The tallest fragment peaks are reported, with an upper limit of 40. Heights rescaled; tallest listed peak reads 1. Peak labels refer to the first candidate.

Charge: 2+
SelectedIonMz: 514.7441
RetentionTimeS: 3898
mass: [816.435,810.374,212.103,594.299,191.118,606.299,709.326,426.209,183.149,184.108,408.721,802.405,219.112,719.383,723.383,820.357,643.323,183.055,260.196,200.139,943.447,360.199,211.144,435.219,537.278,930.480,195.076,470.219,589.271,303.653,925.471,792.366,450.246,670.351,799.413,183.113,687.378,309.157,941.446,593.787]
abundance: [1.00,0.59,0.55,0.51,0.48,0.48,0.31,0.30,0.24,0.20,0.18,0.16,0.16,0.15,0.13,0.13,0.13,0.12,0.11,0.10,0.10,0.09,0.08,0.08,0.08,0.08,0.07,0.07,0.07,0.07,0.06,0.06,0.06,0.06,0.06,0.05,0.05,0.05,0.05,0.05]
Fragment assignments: 191.118 [a2]; 219.112 [b2]; 450.246 [y3]; 470.219 [y8-H2O^2]; 537.278 [y4]; 594.299 [y5]; 709.326 [y6]; 792.366 [y7-H2O]; 810.374 [y7]
Ranked matches:
* AFTDGSFQR: very high
Modifications: none; Elemental formula: C45H65N13O15; Observed mass: 1027.474 Da; Order taken from the database: A1-F2, F7-R9

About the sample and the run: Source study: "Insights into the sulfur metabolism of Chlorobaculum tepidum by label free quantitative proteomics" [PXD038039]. Taxonomy: Chlorobaculum tepidum TLS. Sample details: material: whole cell lysate; time: 40 hours post incubation. Enzymatic digestion was performed using trypsin. Acquired with HCD fragmentation.